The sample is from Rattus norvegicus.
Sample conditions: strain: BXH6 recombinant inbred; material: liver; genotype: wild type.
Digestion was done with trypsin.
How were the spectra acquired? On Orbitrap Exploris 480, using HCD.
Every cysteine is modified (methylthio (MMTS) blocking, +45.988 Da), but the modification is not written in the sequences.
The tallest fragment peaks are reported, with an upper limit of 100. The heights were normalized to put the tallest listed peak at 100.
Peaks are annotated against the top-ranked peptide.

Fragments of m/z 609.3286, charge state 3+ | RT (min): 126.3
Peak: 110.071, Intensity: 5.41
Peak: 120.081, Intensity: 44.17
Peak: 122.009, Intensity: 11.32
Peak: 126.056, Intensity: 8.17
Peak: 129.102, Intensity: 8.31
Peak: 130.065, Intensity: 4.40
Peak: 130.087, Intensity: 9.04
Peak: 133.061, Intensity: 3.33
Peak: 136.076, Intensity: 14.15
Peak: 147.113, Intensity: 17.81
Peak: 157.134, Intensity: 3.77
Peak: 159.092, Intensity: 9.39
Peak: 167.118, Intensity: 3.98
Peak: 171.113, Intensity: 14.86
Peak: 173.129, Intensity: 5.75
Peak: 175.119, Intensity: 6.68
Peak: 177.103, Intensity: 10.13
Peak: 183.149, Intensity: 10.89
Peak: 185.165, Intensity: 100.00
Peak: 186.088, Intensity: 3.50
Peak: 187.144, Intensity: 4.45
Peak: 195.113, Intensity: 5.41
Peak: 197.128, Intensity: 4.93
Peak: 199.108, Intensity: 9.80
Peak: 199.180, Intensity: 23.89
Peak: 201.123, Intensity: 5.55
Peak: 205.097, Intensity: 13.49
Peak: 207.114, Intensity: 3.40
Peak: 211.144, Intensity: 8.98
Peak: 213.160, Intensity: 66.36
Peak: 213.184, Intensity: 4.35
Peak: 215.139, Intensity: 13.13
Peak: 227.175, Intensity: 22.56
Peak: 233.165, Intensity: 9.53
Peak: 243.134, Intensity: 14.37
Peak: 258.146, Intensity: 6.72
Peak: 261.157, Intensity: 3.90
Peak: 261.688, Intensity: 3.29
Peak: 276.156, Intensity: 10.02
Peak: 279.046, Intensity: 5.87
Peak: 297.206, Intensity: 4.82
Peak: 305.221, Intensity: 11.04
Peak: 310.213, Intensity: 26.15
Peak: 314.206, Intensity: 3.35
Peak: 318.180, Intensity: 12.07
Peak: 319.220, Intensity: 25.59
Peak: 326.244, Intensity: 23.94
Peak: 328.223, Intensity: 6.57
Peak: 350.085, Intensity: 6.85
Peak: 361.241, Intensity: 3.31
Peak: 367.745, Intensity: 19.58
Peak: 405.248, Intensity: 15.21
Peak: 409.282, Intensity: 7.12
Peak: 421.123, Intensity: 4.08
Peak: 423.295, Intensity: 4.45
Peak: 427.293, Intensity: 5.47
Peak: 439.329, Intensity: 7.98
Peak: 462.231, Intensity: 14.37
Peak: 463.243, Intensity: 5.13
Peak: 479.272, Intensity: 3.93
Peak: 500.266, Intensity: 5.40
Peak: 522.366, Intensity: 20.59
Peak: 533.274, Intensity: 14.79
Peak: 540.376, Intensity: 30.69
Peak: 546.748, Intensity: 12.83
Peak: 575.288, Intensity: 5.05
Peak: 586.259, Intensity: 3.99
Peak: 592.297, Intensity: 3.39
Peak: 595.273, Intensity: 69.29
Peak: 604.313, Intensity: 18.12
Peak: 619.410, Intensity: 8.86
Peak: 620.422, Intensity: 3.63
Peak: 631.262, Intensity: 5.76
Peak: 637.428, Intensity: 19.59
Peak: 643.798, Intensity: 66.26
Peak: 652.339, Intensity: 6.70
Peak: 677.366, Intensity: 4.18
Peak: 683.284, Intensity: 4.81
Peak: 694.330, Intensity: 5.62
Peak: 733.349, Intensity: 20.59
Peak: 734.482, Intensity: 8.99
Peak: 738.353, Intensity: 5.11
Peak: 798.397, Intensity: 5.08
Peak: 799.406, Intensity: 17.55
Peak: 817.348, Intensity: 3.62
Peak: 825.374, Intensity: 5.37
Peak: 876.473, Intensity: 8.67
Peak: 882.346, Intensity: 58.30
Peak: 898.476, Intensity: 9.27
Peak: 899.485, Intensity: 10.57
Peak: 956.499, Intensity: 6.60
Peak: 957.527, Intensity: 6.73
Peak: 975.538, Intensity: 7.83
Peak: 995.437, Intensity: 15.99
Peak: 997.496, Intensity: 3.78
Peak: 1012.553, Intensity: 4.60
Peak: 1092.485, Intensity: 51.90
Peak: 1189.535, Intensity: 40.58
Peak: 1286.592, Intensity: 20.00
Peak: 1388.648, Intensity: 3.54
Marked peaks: y1-H2O at 129.102, y1-NH3 at 130.087, y1 at 147.113, imm W at 159.092, internal PP-CO at 167.118, internal TP-CO at 171.113, internal PL-CO at 183.149, a2 at 185.165, internal IT-CO at 187.144, internal PP at 195.113, internal IT-H2O at 197.128, internal TP at 199.108, internal IL-CO at 199.180, internal PL at 211.144, b2 at 213.160, internal IT at 215.139, internal IL at 227.175, y2-H2O at 258.146, y2 at 276.156, internal CE at 279.046, internal LIT-H2O at 310.213, b3 at 326.244, internal LIT at 328.223, internal CEA at 350.085, internal PPPL at 405.248, internal CEAA at 421.123, b4 at 439.329, y3 at 462.231, b5-H2O at 522.366, y4 at 533.274, b5 at 540.376, y9^2+ at 546.748, y10^2+ at 595.273, y5 at 604.313, b6-H2O at 619.410, internal PLCEAA at 631.262, b6 at 637.428, y11^2+ at 643.798, y12^2+ at 694.330, y6 at 733.349, b7 at 734.482, y14-H2O^2+ at 798.397, y7 at 882.346, y8 at 995.437, y9 at 1092.485, y10 at 1189.535, y11 at 1286.592
Candidates: {"VILITPPPLCEAAWEK": "almost certain, 99%"}
Modifications: only the fixed ones | Molecular formula: C85H136N18O22S2 | Calculated mass: 1824.9518 Da | Bonds covered: 14 of 15 | Protein: Isoamyl acetate-hydrolyzing esterase 1 homolog (Iah1, Q711G3) | Protein positions: 128-143 | Taxon: Rattus norvegicus